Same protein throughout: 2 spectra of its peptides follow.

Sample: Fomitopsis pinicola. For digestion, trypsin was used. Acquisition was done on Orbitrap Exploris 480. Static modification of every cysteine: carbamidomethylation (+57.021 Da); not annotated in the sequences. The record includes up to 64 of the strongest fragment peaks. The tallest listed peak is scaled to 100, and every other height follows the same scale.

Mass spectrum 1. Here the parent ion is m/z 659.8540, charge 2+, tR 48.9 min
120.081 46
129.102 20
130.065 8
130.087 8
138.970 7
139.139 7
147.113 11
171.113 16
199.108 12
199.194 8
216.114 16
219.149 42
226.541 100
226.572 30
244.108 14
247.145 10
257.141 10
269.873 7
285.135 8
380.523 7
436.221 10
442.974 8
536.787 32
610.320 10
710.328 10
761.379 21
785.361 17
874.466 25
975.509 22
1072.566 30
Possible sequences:
* VFPTINNGEISK [99%]
Identified fragments: 120.081: immonium F | 129.102: y1-H2O | 130.087: y1-NH3 | 147.113: y1 | 171.113: int(PT-CO) | 199.108: int(PT) | 219.149: a2 | 247.145: b2 | 536.787: y10 2+ | 610.320: y11 2+ | 761.379: y7 | 874.466: y8 | 975.509: y9 | 1072.566: y10

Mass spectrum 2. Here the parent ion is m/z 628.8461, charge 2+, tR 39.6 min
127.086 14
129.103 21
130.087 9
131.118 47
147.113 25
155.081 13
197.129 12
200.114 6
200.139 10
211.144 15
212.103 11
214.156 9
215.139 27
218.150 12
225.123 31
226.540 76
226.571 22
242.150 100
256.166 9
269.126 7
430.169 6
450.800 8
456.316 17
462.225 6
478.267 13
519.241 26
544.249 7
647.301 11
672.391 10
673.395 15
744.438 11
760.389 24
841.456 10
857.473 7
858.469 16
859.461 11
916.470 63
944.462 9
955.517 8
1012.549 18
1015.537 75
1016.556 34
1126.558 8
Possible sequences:
* LQVGVIQGEDAK [99%]
Identified fragments: 129.103: y1-H2O | 130.087: y1-NH3 | 147.113: y1 | 200.139: y2-H2O | 214.156: a2 | 218.150: y2 | 225.123: b2-NH3 | 242.150: b2 | 256.166: int(VGV) | 462.225: y4 | 519.241: y5 | 647.301: y6 | 760.389: y7 | 841.456: y8-H2O | 859.461: y8 | 916.470: y9 | 1015.537: y10 | 1126.558: y11-NH3

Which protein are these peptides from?
Cytochrome b5 heme-binding domain-containing protein (FOMPIDRAFT_1138891, S8ERQ4, Fomitopsis schrenkii).

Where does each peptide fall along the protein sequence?
LQVGVIQGEDAK (79-90), VFPTINNGEISK (91-102).

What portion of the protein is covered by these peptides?
24 of 520 residues; coverage 5%.